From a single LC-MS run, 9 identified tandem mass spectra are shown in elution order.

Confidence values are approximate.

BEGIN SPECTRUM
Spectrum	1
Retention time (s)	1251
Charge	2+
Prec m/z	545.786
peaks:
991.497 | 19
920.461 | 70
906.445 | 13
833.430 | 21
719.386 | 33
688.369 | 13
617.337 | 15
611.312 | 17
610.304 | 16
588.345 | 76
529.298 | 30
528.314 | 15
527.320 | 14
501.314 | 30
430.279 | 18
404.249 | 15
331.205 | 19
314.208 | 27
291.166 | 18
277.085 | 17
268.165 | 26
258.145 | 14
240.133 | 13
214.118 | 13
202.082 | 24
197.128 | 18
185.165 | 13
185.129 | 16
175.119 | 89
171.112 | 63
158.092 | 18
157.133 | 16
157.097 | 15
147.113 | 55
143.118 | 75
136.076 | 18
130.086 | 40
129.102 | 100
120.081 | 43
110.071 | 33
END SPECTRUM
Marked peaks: {"y1": 175.119, "y3": 331.205, "y4": 430.279, "y5": 501.314, "y6": 588.345, "y7": 719.386, "y8": 833.430, "y9": 920.461, "y10": 991.497, "b2": 171.112, "b3": 258.145, "y1-NH3": 158.092, "b3-H2O": 240.133, "a2": 143.118, "int(VG-CO)": 129.102, "int(VG)": 157.097, "int(SN)": 202.082}
Candidate: VASNMSAVGVR (confidence 99%)

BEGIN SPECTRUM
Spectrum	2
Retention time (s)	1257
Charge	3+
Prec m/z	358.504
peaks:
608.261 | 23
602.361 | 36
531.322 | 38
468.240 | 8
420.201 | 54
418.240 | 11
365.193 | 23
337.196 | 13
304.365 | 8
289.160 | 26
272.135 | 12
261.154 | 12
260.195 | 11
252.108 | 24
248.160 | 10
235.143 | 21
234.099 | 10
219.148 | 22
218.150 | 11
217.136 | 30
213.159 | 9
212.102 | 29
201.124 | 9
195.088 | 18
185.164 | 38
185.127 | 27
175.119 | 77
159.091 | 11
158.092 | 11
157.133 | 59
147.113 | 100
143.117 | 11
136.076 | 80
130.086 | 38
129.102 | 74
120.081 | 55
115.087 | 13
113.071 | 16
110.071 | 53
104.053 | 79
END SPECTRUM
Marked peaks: {"y1": 175.119, "y2": 289.160, "y3": 420.201, "y5": 608.261, "b2": 195.088, "b3": 252.108, "b4": 365.193, "y1-NH3": 158.092, "y2-NH3": 272.135, "b3-H2O": 234.099, "a4": 337.196, "imm M": 104.053, "imm H": 110.071}
Candidate: HGGITGMMNR (confidence 99%)

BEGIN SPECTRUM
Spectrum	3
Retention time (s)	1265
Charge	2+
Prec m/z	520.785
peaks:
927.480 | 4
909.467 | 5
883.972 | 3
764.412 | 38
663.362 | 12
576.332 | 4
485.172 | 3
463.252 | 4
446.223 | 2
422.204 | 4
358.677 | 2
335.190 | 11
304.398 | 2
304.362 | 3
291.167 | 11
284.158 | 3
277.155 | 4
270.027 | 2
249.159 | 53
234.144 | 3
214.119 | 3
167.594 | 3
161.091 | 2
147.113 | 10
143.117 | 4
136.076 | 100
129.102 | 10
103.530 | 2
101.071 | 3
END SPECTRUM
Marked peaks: {"y1": 147.113, "y2": 234.144, "y3": 335.190, "y4": 463.252, "y5": 576.332, "y6": 663.362, "y7": 764.412, "y8": 927.480, "b2": 277.155, "y1-H2O": 129.102, "y4-NH3": 446.223, "y8-H2O": 909.467, "a2": 249.159, "imm Q": 101.071, "imm Y": 136.076}
Candidate: LYTSLQTSK (confidence 99%)

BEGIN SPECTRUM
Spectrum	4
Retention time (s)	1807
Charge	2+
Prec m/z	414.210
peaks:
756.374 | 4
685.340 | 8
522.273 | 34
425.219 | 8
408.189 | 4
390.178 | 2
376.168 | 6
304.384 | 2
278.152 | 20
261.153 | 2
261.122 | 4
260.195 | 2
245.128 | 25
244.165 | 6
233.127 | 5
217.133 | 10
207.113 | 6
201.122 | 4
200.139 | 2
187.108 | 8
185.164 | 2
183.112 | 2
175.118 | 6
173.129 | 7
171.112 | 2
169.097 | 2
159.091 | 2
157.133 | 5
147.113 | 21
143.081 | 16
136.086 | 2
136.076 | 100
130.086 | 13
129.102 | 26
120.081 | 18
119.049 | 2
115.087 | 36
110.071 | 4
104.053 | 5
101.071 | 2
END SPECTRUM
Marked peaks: {"y1": 147.113, "y2": 278.152, "y3": 425.219, "y4": 522.273, "y5": 685.340, "y6": 756.374, "b2": 143.081, "y1-H2O": 129.102, "y1-NH3": 130.086, "a2": 115.087, "int(PF-CO)": 217.133, "int(YP-CO)": 233.127, "int(PF)": 245.128, "int(YP)": 261.122, "int(PFM)": 376.168, "int(YPF)": 408.189, "imm M": 104.053, "imm F": 120.081, "imm Y": 136.076}
Candidate: AAYPFMK (confidence 99%)

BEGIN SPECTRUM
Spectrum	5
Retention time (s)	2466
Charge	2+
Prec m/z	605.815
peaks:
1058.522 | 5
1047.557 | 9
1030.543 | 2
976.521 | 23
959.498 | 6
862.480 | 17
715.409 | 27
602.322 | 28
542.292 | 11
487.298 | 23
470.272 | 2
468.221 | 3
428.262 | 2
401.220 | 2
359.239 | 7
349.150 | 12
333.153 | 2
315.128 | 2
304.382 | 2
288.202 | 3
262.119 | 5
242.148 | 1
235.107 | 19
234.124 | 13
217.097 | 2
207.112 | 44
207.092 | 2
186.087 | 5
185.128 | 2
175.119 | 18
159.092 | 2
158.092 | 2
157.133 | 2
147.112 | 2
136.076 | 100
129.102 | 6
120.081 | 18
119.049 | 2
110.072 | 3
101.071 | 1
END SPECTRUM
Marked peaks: {"y1": 175.119, "y2": 288.202, "y3": 359.239, "y4": 487.298, "y5": 602.322, "y6": 715.409, "y7": 862.480, "y8": 976.521, "y9": 1047.557, "b2": 235.107, "b3": 349.150, "y1-NH3": 158.092, "y4-NH3": 470.272, "y8-NH3": 959.498, "b2-H2O": 217.097, "a2": 207.112, "int(AL-CO)": 157.133, "int(AL)": 185.128, "int(AN)": 186.087, "int(NF-CO)": 234.124, "int(NF)": 262.119, "int(DQA)": 315.128, "int(ANF)": 333.153, "imm Q": 101.071, "imm F": 120.081, "imm Y": 136.076}
Candidate: YANFLDQALR (confidence 99%)

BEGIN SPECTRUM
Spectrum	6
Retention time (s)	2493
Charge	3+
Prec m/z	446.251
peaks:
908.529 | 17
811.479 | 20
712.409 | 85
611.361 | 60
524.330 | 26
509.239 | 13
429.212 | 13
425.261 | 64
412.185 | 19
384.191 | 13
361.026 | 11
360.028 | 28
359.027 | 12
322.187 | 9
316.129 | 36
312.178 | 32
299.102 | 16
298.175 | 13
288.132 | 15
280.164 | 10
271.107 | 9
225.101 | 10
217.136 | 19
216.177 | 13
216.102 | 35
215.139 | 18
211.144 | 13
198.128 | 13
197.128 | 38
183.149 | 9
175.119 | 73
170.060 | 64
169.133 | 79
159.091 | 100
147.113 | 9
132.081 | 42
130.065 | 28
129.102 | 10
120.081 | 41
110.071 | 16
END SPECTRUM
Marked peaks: {"y1": 175.119, "y2": 312.178, "y3": 425.261, "y4": 524.330, "y5": 611.361, "y6": 712.409, "y7": 811.479, "y8": 908.529, "b2": 316.129, "b3": 429.212, "a2": 288.132, "int(PV-CO)": 169.133, "int(LP-CO)": 183.149, "int(PV)": 197.128, "int(LP)": 211.144, "int(PVT-H2O)": 280.164, "int(PVT)": 298.175, "imm H": 110.071, "imm W": 159.091}
Candidate: WELPVTSVLHR (confidence 99%)

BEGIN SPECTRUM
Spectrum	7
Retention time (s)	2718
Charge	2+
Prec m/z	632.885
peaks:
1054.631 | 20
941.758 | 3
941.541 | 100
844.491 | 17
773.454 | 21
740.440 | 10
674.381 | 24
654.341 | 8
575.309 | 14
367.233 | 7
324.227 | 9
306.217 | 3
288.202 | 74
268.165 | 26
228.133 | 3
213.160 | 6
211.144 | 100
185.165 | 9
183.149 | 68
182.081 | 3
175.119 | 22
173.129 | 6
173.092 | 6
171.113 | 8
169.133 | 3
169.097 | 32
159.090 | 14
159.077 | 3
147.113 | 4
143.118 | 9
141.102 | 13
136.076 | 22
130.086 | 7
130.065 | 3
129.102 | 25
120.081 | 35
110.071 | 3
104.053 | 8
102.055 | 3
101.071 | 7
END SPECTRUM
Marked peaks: {"y1": 175.119, "y2": 288.202, "y5": 575.309, "y6": 674.381, "y7": 773.454, "y8": 844.491, "y9": 941.541, "y10": 1054.631, "b2": 211.144, "b3": 324.227, "b3-H2O": 306.217, "a2": 183.149, "int(PA-CO)": 141.102, "int(AV-CO)": 143.118, "int(PA)": 169.097, "int(AV)": 171.113, "int(TA)": 173.092, "int(PAV)": 268.165, "int(PAVV)": 367.233}
Candidate: IPLPAVVTADLR (confidence 99%)

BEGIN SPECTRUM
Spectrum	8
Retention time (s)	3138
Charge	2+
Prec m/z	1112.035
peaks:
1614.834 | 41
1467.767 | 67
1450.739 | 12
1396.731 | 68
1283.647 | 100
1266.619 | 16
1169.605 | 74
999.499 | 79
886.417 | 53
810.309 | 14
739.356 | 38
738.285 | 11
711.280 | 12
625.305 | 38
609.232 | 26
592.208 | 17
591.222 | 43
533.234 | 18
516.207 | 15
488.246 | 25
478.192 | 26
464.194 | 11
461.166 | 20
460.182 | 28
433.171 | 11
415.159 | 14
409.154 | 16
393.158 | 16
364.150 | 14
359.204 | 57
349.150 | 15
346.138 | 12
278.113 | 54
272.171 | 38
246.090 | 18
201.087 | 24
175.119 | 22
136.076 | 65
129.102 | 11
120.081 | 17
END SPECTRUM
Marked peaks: {"y1": 175.119, "y2": 272.171, "y3": 359.204, "y4": 488.246, "y5": 625.305, "y7": 886.417, "y8": 999.499, "y10": 1169.605, "y11": 1283.647, "y12": 1396.731, "y13": 1467.767, "y14": 1614.834, "b2": 201.087, "b3": 364.150, "b4": 478.192, "b5": 609.232, "y11-NH3": 1266.619, "y13-NH3": 1450.739, "b3-H2O": 346.138, "b4-H2O": 460.182, "b4-NH3": 461.166, "b5-H2O": 591.222, "b5-NH3": 592.208, "b6-H2O": 738.285, "b7-NH3": 810.309, "int(NM)": 246.090, "int(YN)": 278.113, "int(AYN)": 349.150, "int(NMF)": 393.158, "int(YNM)": 409.154, "int(NMFA)": 464.194, "imm F": 120.081, "imm Y": 136.076}
Candidate: EAYNMFALNGILFNHESPR (confidence 99%)

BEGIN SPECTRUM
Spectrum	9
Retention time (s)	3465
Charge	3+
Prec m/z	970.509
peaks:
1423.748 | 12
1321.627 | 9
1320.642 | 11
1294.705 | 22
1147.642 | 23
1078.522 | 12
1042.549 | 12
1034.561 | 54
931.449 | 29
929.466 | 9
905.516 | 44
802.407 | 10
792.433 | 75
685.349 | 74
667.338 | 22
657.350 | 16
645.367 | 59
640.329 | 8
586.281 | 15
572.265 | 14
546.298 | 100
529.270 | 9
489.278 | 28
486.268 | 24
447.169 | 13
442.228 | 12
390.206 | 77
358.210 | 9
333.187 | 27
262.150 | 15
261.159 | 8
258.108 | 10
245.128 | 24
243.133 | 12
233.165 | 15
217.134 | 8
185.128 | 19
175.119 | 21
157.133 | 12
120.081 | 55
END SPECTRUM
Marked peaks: {"y1": 175.119, "y2": 262.150, "y3": 333.187, "y4": 390.206, "y5": 489.278, "y6": 546.298, "y7": 645.367, "y8": 792.433, "y9": 905.516, "y10": 1034.561, "y11": 1147.642, "y12": 1294.705, "y13": 1423.748, "b2": 185.128, "b5": 442.228, "b7": 586.281, "b8": 685.349, "b10": 929.466, "b11": 1042.549, "b8-H2O": 667.338, "a2": 157.133, "a8": 657.350, "int(PF-CO)": 217.134, "int(FI-CO)": 233.165, "int(IE)": 243.133, "int(PF)": 245.128, "int(AGE)": 258.108, "int(FI)": 261.159, "int(PFI)": 358.210, "int(PFIQ)": 486.268, "imm F": 120.081}
Candidate: ALAGESGVPFIQSSAAEFIELFVGVGASR (confidence 99%)

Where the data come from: Organism of origin: Prorocentrum donghaiense. The sample: material: cells (field phytoplankton); setting: coastal sea, dinoflagellate bloom area; extract: tryptic peptides, high-pH reversed-phase fraction. Cleavage enzyme: trypsin. Which instrument and fragmentation? Q Exactive HF and HCD.